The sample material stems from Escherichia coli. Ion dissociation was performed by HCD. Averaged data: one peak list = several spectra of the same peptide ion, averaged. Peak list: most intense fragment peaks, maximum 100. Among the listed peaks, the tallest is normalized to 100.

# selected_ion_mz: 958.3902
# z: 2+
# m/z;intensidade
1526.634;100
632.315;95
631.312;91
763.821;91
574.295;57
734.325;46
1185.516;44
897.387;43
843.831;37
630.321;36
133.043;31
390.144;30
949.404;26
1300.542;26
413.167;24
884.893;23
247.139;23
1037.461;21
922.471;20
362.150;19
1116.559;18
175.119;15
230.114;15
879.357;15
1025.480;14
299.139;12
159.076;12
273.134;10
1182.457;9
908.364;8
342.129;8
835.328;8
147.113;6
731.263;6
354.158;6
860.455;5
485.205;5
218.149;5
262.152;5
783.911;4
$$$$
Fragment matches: y1 175.119, y2 262.152, y5 574.295, y6 734.325, y7 897.387, y8 1025.480, y9 1185.516, y10 1300.542, y12 1526.634, y12^2 763.821, y13^2 843.831, y14^2 879.357, b2 159.076, b3 230.114, b4 390.144, b7 731.263, b10 1182.457, y13-NH3^2 835.328, a4 362.150, internal PED 342.129, imm. C(cam) 133.043
Top candidate: TGAC(+57.02)PEDC(+57.02)KYC(+57.02)PQSSR [0.99]
Modifications: carbamidomethylation on C4, carbamidomethylation on C8 and carbamidomethylation on C11
Elemental formula: C75H118N24O29S3
Monoisotopic mass: 1914.7659 Da
Residues the ladder does not order: T1-G2, P5-E6, P12-S14